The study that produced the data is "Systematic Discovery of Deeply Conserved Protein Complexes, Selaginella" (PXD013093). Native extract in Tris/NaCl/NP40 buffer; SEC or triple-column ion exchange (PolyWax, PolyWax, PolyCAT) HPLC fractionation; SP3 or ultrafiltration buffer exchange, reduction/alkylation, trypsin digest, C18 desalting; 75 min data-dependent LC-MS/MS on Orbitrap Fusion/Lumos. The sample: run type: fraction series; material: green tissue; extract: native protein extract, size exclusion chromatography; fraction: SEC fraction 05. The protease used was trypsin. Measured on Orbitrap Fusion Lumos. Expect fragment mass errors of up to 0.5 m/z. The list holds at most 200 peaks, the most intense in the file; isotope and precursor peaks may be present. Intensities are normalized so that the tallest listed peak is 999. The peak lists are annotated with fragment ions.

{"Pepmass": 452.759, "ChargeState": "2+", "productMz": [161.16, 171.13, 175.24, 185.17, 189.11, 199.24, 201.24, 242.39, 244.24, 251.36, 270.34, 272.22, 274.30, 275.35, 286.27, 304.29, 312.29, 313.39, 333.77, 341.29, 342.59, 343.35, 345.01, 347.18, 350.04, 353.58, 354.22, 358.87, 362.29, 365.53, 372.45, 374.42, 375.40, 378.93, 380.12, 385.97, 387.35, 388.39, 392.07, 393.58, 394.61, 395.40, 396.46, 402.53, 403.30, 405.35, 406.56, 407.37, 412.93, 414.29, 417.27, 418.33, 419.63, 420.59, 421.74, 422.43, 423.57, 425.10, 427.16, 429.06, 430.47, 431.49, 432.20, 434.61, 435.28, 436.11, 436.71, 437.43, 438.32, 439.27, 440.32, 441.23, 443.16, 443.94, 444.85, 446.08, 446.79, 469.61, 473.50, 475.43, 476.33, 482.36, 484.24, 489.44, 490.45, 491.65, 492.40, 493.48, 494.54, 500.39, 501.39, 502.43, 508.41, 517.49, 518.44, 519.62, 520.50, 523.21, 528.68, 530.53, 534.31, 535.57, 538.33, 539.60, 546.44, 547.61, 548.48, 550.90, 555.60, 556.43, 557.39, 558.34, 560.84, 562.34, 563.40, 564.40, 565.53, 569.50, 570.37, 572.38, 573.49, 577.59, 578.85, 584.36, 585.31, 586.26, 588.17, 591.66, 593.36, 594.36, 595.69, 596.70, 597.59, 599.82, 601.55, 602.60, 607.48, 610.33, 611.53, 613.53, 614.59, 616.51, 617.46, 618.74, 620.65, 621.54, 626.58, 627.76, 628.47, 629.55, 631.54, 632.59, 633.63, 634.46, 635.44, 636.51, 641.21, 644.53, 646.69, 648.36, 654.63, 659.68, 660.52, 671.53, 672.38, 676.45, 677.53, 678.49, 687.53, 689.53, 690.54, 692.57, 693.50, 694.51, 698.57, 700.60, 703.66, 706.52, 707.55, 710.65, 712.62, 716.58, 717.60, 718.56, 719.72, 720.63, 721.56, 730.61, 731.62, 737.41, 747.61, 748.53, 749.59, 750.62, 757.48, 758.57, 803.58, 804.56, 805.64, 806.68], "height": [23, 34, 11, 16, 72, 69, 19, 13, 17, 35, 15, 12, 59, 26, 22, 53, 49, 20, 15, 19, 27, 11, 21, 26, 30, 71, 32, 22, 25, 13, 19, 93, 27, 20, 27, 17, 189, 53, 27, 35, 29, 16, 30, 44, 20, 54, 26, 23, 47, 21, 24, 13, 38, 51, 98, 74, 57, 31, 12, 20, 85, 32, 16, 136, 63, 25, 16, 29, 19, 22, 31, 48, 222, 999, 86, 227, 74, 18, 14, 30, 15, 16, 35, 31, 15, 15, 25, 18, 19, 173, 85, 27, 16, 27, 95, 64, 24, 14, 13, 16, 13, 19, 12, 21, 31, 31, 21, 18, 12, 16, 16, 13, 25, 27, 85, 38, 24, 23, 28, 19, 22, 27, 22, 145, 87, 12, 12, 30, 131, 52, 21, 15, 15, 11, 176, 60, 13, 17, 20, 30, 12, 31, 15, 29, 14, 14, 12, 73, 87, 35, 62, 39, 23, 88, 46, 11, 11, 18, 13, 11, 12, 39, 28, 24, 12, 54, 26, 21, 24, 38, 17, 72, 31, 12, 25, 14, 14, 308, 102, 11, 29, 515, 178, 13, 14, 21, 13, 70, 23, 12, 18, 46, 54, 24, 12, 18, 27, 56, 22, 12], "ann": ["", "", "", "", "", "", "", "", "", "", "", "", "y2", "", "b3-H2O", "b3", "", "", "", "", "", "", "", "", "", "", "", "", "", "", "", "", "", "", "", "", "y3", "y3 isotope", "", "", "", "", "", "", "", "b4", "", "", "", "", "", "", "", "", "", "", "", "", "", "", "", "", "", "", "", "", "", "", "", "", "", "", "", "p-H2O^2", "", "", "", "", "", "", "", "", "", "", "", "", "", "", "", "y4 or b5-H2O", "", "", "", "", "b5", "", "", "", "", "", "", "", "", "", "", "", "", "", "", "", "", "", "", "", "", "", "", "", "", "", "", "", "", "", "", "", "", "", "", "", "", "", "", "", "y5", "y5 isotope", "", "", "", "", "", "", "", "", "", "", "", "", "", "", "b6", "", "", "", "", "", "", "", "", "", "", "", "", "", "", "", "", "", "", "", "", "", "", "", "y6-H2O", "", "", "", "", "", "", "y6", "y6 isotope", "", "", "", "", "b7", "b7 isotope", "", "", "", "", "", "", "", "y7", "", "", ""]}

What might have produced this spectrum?
TSDTLLVR
Est. probability: 0.99
Could also be: none found

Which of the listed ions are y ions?
y2, y3, y5, y6 and y7.